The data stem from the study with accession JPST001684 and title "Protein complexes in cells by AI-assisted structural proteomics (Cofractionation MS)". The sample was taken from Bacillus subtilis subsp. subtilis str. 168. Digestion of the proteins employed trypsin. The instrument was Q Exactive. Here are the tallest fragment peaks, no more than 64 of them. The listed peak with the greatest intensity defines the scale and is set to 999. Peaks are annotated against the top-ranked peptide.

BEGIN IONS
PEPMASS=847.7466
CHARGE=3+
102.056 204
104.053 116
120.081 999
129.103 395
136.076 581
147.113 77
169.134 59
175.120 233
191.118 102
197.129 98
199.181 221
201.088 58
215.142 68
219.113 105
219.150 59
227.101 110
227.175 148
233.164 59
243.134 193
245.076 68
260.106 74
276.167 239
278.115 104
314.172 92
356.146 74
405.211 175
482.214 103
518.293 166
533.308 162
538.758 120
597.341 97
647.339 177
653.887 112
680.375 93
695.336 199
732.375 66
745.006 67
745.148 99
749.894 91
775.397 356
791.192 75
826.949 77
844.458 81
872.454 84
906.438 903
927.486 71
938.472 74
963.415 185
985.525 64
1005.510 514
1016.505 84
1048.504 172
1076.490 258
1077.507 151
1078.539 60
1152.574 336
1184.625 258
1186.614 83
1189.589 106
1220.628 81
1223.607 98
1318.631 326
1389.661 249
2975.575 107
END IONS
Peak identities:
mz,ion
276.167,y2
405.211,y3
518.293,y4
647.339,y5
775.397,y6
906.438,y7
1005.510,y8
1152.574,y9
1223.607,y10
278.115,b2
963.415,b8
482.214,b8^2
1076.490,b9
538.758,b9^2
1189.589,b10
1318.631,b11
1389.661,b12
695.336,b12^2
102.056,y1-H2O
260.106,b2-H2O
1048.504,a9
191.118,internal AF-CO
199.181,internal IL-CO
201.088,internal EA
215.142,internal LE-CO
219.113,internal AF
227.175,internal IL
243.134,internal LE
314.172,internal LEA
104.053,immonium M
120.081,immonium F
136.076,immonium Y
Top candidate: YNDIREGDILEAFVMQEIERT (prob. 99%)
Molecular formula: C110H173N29O38S; Calculated mass: 2540.2217 Da; Precursor error: -1.5 ppm; Explained intensity: 70%; Cleavages seen: 13 of 20; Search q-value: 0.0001; Protein's organism: Bacillus subtilis; Observed mass: 2540.218 Da